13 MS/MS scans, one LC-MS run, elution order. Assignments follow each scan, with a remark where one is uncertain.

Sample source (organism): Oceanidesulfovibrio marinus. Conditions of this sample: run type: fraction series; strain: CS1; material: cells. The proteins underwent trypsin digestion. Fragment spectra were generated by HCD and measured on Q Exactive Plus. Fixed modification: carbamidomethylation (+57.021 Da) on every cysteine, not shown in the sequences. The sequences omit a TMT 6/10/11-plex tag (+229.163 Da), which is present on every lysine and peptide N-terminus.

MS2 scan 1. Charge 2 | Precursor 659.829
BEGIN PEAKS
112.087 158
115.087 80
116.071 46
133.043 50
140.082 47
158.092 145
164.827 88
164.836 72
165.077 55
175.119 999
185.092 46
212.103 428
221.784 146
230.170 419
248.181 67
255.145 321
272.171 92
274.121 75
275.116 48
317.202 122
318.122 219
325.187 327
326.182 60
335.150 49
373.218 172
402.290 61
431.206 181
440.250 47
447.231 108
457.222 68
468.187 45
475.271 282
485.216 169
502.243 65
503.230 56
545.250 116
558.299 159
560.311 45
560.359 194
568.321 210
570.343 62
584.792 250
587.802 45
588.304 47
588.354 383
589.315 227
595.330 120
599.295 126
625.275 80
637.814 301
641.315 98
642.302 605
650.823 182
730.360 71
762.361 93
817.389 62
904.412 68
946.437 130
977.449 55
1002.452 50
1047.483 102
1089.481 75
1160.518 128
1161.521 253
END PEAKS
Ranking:
1) SYSYSETPR (prob. 0.99)
Modifications: only the fixed ones | Backbone bonds with an ion: 6 of 8 | Protein's organism: Oceanidesulfovibrio marinus
Matched peaks: 175.12: y1+, 230.17: whole tag, 255.15: y2-NH3+, 650.82: prec-H2O++, 373.22: y3+, 112.09: imm R-NH3, 158.09: y1-NH3+, 946.44: b6+, 317.20: b1+, 1047.48: b7+, 272.17: y2+, 730.36: b4+, 817.39: b5+, 1002.45: y8+

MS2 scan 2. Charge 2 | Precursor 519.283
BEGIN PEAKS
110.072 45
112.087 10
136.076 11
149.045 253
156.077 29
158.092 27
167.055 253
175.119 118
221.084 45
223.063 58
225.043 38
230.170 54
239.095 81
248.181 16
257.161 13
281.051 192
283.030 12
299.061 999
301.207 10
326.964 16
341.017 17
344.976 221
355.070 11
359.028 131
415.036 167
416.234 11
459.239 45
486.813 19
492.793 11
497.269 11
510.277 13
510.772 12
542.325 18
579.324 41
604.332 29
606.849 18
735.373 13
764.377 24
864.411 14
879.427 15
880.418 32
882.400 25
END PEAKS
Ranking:
1) NN[+0.9840]FGTVR (prob. 0.45)
2) N[+0.9840]NFGTVR (prob. 0.05)
Matched peaks under the best match: 175.12: y1+, 230.17: whole tag, 459.24: b2+, 579.32: y5+, 158.09: y1-NH3+, 764.38: b5+, 257.16: y2-NH3+, 510.28: prec-H2O++, 510.77: prec-NH3++, 112.09: imm R-NH3

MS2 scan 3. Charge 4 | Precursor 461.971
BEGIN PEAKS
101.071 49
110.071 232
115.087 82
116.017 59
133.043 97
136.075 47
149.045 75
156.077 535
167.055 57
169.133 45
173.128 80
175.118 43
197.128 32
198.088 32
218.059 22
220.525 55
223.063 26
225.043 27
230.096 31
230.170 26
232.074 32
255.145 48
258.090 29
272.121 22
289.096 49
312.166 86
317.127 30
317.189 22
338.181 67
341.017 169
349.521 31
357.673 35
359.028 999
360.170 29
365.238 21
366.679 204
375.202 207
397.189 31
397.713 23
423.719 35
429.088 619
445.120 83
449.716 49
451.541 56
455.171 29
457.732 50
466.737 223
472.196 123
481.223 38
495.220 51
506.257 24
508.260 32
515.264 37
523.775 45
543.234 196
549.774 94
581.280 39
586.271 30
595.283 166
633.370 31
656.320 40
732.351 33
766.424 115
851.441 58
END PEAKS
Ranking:
1) TVHSYDPCIACGVH (prob. 0.99)
Modifications: only the fixed ones | Backbone bonds with an ion: 8 of 13 | Protein's organism: Oceanidesulfovibrio marinus
Matched peaks: 156.08: y1+, 110.07: imm H, 466.74: b6++, 543.23: y5+, 595.28: b8++, 472.20: y4+, 133.04: imm C(cam), 312.17: y3+, 457.73: b6-H2O++, 289.10: ACG internal, 255.15: y2+, 136.08: imm Y, 656.32: y6+, 515.26: b7++, 317.13: CGV internal, 586.27: b8-H2O++, 230.17: whole tag, 506.26: b7-H2O++, 272.12: y5++

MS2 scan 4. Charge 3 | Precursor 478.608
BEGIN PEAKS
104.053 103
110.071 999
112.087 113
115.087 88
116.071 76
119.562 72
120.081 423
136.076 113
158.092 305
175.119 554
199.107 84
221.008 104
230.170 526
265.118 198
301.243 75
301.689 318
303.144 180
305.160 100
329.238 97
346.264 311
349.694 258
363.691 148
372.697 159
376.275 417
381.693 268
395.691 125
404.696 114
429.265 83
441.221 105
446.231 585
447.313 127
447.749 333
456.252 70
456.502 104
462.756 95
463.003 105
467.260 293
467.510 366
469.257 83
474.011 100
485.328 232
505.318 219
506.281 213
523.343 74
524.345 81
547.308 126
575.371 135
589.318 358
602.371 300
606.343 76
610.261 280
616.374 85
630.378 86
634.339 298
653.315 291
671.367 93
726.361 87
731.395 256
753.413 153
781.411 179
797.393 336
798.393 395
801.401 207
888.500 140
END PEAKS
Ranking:
1) LAAMDTPEK (prob. 0.85)
Modifications: only the fixed ones | Backbone bonds with an ion: 6 of 8
Matched peaks: 230.17: whole tag, 376.28: y1+, 301.69: y3++, 602.37: y3+, 731.40: b5+, 485.33: b3+, 505.32: y2+, 104.05: imm M, 616.37: b4+

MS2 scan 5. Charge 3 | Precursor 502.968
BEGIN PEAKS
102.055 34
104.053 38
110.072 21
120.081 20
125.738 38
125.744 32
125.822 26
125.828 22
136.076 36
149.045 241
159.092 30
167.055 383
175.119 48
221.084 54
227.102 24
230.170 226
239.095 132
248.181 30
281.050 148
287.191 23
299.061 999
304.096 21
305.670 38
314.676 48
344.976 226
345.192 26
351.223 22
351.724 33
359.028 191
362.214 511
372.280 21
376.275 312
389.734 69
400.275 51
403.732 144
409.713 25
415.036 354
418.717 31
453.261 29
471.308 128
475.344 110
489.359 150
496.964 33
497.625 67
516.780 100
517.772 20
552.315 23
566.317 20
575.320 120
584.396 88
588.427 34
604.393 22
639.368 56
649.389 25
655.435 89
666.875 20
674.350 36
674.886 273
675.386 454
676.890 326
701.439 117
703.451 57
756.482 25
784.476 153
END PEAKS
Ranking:
1) GLALAEPEVK and a sodium ion in place of a proton (+21.982 Da), position not fixed by the fragments (prob. 0.40)
Matched peaks: 376.28: y1+, 230.17: whole tag, 471.31: b3+, 701.44: y4+, 475.34: y2+, 655.44: b5+, 584.40: b4+, 400.28: b2+, 102.06: imm E, 496.96: prec-H2O+++, 287.19: b1+, 351.22: y4++, 372.28: a2+

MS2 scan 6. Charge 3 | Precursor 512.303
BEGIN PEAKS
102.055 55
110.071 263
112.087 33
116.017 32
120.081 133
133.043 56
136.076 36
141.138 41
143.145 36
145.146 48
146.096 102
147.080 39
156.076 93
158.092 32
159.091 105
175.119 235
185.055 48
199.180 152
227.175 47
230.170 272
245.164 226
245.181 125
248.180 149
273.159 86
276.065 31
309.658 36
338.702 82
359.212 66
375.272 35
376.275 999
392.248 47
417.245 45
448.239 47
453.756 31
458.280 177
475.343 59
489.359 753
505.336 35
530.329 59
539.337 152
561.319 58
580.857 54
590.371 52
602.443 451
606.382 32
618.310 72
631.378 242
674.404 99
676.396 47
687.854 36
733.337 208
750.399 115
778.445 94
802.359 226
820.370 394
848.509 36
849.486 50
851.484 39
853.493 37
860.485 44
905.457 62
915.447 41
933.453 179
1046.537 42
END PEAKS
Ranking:
1) EVCN[+0.9840]SILIK (prob. 0.99)
Modifications: deamidation on N4 | Backbone bonds with an ion: 8 of 8 | Protein's organism: Oceanidesulfovibrio marinus
Matched peaks: 376.28: y1+, 489.36: y2+, 602.44: y3+, 820.37: b5+, 230.17: whole tag, 802.36: b5-H2O+, 733.34: b4+, 933.45: b6+, 458.28: b2+, 199.18: IL-CO internal, 245.18: y2++, 618.31: b3+, 359.21: b1+, 905.46: a6+, 133.04: imm C(cam), 102.06: imm E, 227.18: IL internal, 1046.54: b7+, 915.45: b6-H2O+, 276.07: CN[+0.9840] internal

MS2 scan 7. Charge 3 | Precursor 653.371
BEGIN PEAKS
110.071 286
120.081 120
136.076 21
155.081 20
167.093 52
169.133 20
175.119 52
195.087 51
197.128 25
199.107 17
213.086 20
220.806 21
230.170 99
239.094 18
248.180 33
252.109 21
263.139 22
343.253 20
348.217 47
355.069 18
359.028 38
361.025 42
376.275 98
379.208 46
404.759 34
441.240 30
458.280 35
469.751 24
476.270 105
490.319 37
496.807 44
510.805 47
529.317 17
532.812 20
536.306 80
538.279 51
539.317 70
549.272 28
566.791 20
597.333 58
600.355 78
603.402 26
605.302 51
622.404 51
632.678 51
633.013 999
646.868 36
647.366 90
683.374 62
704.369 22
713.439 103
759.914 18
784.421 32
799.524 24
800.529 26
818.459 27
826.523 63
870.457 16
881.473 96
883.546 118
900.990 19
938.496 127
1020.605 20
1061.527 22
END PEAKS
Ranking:
1) LN[+0.9840]AALIGHGPTFCK (prob. 0.99)
Modifications: deamidation on N2 | Backbone bonds with an ion: 13 of 13
Matched peaks: 110.07: imm H, 938.50: y6+, 120.08: imm F, 883.55: b7+, 713.44: b5+, 230.17: whole tag, 376.28: y1+, 881.47: y5+, 647.37: prec-H2O+++, 536.31: y2+, 600.36: b4+, 539.32: b9++, 826.52: b6+, 683.37: y3+, 167.09: GH-CO internal, 538.28: y7++, 195.09: GH internal, 510.81: b8++, 458.28: b2+, 784.42: y4+, 441.24: y5++, 469.75: y6++, 252.11: GHG internal, 1020.61: b8+, 566.79: y8++, 155.08: GP internal, 343.25: b1+, 529.32: b3+, 199.11: PT internal

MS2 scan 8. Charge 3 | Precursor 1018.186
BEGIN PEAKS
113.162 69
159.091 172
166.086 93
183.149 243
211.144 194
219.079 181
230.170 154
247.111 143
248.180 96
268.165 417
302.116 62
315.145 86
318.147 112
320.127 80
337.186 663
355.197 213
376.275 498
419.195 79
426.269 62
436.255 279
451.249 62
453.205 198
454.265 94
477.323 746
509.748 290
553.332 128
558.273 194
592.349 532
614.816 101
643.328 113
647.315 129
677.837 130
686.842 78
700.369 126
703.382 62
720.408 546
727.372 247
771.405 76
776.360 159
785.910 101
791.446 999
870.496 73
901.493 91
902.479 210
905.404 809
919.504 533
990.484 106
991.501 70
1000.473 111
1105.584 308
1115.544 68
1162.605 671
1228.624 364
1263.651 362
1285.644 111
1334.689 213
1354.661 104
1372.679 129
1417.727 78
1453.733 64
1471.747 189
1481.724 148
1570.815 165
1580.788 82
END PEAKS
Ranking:
1) SSGGEEELPIGSVVM[+15.9949]ATGWQAQDTK at M+1 (prob. 0.99)
Modifications: oxidation on M15 | Backbone bonds with an ion: 19 of 24
Matched peaks: 791.45: y5+, 905.40: b7+, 477.32: y2+, 1162.61: y8+, 720.41: y4+, 919.50: y6+, 592.35: y3+, 376.28: y1+, 268.17: PIG internal, 1228.62: b10+, 1263.65: y9+, 1105.58: y7+, 183.15: LP-CO internal, 1334.69: y10+, 355.20: PIGS internal, 902.48: y6-NH3+, 211.14: LP internal, 1471.75: b13+, 219.08: M[+15.9949]A internal, 159.09: imm W, 1570.82: b14+, 776.36: b6+, 230.17: whole tag, 1481.72: y11+, 247.11: VM[+15.9949] internal, 1372.68: b12+, 647.32: b5+, 553.33: PIGSVV internal, 318.15: VM[+15.9949]A internal, 1000.47: b8-H2O+, 1285.64: b11+, 1354.66: b12-H2O+, 454.27: PIGSV internal, 901.49: y6-H2O+, 315.15: WQ internal, 1580.79: y12+, 320.13: M[+15.9949]AT internal, 419.20: VM[+15.9949]AT internal, 1417.73: y11-CH4SO+, 1115.54: b9+, 1453.73: b13-H2O+, 703.38: y4-NH3+, 302.12: M[+15.9949]AT-H2O internal, 451.25: y6-H2O++

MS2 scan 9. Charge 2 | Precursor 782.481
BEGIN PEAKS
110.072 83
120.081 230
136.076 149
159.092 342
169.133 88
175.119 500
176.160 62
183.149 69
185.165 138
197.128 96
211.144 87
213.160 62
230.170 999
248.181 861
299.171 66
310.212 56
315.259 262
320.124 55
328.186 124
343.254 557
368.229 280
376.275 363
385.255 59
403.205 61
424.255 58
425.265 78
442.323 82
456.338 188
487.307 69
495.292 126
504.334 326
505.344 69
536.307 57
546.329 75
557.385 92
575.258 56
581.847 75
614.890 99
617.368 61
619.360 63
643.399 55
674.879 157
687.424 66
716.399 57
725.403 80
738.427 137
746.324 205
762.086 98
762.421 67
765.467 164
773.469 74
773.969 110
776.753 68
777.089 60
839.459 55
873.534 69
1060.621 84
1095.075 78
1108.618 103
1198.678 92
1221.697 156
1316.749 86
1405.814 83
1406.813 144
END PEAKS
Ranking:
1) IITFQLN[+0.9840]QK (prob. 0.98)
Modifications: deamidation on N7 | Backbone bonds with an ion: 6 of 8 | Protein's organism: Oceanidesulfovibrio marinus
Matched peaks: 230.17: whole tag, 343.25: b1+, 376.28: y1+, 504.33: y2+, 315.26: a1+, 120.08: imm F, 456.34: b2+, 1221.70: y8+, 773.97: prec-NH3++, 1108.62: y7+, 557.39: b3+, 1060.62: b7+, 773.47: prec-H2O++, 487.31: y2-NH3+, 619.36: y3+

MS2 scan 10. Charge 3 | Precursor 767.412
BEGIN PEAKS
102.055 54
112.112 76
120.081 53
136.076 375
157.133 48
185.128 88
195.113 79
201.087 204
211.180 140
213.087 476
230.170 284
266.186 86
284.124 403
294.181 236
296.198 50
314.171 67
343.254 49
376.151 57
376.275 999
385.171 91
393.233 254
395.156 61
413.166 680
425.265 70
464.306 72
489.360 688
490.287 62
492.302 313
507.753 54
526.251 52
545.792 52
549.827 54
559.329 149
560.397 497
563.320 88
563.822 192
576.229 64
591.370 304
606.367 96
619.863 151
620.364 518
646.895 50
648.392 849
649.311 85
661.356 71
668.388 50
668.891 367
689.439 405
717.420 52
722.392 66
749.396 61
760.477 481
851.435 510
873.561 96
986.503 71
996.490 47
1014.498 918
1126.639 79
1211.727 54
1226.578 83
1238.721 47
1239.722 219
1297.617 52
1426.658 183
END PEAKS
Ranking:
1) LTDYEYPDAEIAEALK at M+1 (prob. 0.99)
Modifications: only the fixed ones | Backbone bonds with an ion: 13 of 15 | Protein's organism: Oceanidesulfovibrio marinus
Matched peaks: 376.28: y1+, 1014.50: b6+, 489.36: y2+, 413.17: PDAE internal, 851.44: b5+, 560.40: y3+, 760.48: y5+, 213.09: PD internal, 689.44: y4+, 284.12: PDA internal, 136.08: imm Y, 230.17: whole tag, 201.09: AE internal, 1426.66: b10+, 559.33: b3+, 873.56: y6+, 185.13: IA internal, 1226.58: b8+, 986.50: a6+, 314.17: AEI internal, 722.39: b4+, 376.15: YPD internal, 102.06: imm E, 526.25: PDAEI internal, 1297.62: b9+, 343.25: b1+, 157.13: IA-CO internal, 996.49: b6-H2O+

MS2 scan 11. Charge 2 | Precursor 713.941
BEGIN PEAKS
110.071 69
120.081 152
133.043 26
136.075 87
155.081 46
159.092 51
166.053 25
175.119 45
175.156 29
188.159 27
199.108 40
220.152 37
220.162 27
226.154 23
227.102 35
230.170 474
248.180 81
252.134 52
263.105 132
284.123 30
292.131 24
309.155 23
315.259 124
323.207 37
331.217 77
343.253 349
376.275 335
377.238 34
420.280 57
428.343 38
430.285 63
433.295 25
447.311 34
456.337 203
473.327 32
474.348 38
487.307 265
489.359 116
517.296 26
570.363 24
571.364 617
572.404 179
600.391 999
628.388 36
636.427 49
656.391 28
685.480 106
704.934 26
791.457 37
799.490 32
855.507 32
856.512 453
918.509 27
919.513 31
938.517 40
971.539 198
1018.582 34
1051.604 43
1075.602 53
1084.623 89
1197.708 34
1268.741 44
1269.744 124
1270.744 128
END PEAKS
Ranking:
1) LIN[+0.9840]GYFLK (prob. 0.99)
Modifications: deamidation on N3 | Backbone bonds with an ion: 7 of 7 | Protein's organism: Oceanidesulfovibrio marinus
Matched peaks: 600.39: a4+, 571.36: b3+, 230.17: whole tag, 856.51: y5+, 343.25: b1+, 376.28: y1+, 456.34: b2+, 971.54: y6+, 120.08: imm F, 315.26: a1+, 489.36: y2+, 1084.62: y7+, 136.08: imm Y, 636.43: y3+, 1051.60: b7+, 938.52: b6+, 428.34: a2+, 791.46: b5+, 628.39: b4+, 799.49: y4+, 704.93: prec-H2O++

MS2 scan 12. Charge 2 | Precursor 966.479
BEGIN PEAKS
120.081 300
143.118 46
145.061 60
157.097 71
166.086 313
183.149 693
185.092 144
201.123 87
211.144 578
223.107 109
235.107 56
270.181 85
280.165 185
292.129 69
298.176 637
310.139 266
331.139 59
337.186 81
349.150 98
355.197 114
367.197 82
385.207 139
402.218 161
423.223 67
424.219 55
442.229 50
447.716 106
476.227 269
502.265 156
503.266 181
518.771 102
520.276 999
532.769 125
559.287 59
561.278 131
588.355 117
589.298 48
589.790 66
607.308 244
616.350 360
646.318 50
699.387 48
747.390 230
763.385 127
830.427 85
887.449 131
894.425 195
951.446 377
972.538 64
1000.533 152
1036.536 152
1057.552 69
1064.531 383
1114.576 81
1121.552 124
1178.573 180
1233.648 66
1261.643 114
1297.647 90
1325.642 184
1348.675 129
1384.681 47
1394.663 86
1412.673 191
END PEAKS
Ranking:
1) GDTIM[+15.9949]MGIGGFSPLSGF (prob. 0.50)
2) GDTIMM[+15.9949]GIGGFSPLSGF (prob. 0.50)
Protein's organism: Oceanidesulfovibrio marinus
Matched peaks under the best match: 520.28: y5+, 183.15: PL-CO internal, 298.18: SPL internal, 211.14: PL internal, 1064.53: b8+, 951.45: b7+, 616.35: b4+, 166.09: y1+, 120.08: imm F, 310.14: y3+, 607.31: y6+, 894.43: b6+, 1412.67: b12+, 280.17: SPL-H2O internal, 1325.64: b11+, 503.27: b3+, 1178.57: b10+, 402.22: b2+, 502.27: y5-H2O+, 1000.53: b8-CH4SO+, 1036.54: a8+, 185.09: SP internal, 385.21: SPLS internal, 887.45: b7-CH4SO+, 1348.68: b12-CH4SO+, 763.39: b5+, 1121.55: b9+, 588.36: a4+, 355.20: PLSG internal, 1261.64: b11-CH4SO+, 223.11: y2+, 349.15: GGFS internal, 1297.65: a11+, 201.12: LS internal, 1394.66: b12-H2O+, 830.43: b6-CH4SO+, 1114.58: b10-CH4SO+, 157.10: SP-CO internal, 292.13: y3-H2O+, 1057.55: b9-CH4SO+, 423.22: y4+, 145.06: SG internal, 235.11: FS internal, 589.30: y6-H2O+, 699.39: b5-CH4SO+, 1384.68: a12+

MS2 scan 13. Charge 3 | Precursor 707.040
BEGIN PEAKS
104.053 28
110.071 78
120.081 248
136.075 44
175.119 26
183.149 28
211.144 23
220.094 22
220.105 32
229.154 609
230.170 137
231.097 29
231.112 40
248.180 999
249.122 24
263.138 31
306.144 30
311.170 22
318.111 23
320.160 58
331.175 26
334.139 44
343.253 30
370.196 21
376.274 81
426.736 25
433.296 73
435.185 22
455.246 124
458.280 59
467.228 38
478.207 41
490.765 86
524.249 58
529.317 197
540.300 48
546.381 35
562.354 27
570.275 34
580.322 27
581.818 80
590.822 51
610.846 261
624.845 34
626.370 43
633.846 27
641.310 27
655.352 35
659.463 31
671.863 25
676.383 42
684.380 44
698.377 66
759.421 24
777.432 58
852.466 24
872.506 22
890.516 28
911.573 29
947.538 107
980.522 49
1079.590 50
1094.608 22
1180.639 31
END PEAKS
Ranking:
1) AIDPPEGAVTFGEMFVPL (prob. 0.90)
Modifications: only the fixed ones | Backbone bonds with an ion: 7 of 17 | Protein's organism: Oceanidesulfovibrio marinus
Matched peaks: 229.15: y2+, 120.08: imm F, 529.32: b3+, 230.17: whole tag, 1079.59: b9+, 980.52: b8+, 334.14: FGE internal, 626.37: b4+, 1180.64: b10+, 306.14: TFG internal, 104.05: imm M, 852.47: b6+, 318.11: GEM internal, 211.14: y2-H2O+, 435.19: TFGE internal